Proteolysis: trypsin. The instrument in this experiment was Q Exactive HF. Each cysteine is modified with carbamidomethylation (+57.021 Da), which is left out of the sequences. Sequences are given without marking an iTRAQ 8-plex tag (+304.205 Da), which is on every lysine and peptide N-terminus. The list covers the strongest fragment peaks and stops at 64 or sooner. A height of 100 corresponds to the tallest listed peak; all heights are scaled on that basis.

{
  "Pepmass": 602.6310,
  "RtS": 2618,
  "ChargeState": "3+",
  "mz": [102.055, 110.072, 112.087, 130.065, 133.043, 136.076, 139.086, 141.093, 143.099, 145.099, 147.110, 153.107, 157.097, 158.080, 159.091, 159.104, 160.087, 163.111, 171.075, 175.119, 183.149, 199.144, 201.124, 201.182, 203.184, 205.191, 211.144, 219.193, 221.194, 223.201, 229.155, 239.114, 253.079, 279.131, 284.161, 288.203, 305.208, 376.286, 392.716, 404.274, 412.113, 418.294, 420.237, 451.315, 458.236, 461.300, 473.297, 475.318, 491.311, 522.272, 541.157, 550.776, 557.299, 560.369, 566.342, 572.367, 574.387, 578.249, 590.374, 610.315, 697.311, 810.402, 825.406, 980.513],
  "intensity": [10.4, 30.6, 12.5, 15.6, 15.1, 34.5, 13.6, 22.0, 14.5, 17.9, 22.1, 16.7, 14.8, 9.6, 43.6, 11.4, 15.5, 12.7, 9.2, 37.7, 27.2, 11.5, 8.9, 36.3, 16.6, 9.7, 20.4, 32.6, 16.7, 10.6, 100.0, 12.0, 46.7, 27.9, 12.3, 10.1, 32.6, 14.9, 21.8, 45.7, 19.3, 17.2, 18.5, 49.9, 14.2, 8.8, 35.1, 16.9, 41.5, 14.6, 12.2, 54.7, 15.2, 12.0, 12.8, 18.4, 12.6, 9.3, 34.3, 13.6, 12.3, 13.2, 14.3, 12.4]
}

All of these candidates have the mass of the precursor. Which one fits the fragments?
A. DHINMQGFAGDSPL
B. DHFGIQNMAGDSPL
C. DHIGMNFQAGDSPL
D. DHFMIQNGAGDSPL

Answer: A
Matching the b and y ions to the spectrum gives 6 for A, 3 for B, 3 for C and 3 for D.

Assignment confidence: 99%
Peak annotations:
229.155 → y2
550.776 → b7++
110.072 → imm H
392.716 → b4++
211.144 → y2-H2O
420.237 → b1
557.299 → b2
458.236 → b5++